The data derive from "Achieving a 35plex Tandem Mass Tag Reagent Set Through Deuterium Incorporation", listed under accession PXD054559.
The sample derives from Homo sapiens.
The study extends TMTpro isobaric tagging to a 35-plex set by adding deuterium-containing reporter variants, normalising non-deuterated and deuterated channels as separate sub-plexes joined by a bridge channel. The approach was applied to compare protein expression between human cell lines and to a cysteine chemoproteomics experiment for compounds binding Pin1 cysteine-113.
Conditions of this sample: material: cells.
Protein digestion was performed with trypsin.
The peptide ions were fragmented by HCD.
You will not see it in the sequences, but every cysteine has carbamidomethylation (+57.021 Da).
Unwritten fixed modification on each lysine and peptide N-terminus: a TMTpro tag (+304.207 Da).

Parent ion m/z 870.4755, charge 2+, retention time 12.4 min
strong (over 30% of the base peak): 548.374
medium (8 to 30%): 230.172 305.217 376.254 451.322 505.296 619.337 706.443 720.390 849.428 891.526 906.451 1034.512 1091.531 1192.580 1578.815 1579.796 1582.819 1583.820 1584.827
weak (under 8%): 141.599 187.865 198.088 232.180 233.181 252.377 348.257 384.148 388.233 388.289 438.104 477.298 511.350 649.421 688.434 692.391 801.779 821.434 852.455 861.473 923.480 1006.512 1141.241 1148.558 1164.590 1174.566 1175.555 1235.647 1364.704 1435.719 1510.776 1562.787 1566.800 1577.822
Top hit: AENTEGQGTPK
P(correct): 99%
Mods: only the fixed ones | Monoisotopic mass: 1738.9347 Da | Intensity explained: 71% | Backbone bonds with an ion: 10 of 10 | Stretches of unproven order: none
Peaks accounted for: 451.322 [y1 +K] | 548.374 [y2 +P] | 649.421 [y3 +T] | 706.443 [y4 +G] | 891.526 [y6 +GQ] | 1235.647 [y9 +NTE] | 1364.704 [y10 +E] | 376.254 [b1 +A] | 505.296 [b2 +E] | 619.337 [b3 +N] | 720.390 [b4 +T] | 849.428 [b5 +E] | 906.451 [b6 +G] | 1034.512 [b7 +Q] | 1091.531 [b8 +G] | 1192.580 [b9 +T] | 688.434 [y4-H2O] | 1174.566 [b9-H2O] | 1175.555 [b9-NH3] | 348.257 [a1] | 477.298 [a2] | 692.391 [a4] | 821.434 [a5] | 1006.512 [a7] | 1164.590 [a9] | 861.473 [precursor-H2O(2+)] | 305.217 [cleaved tag]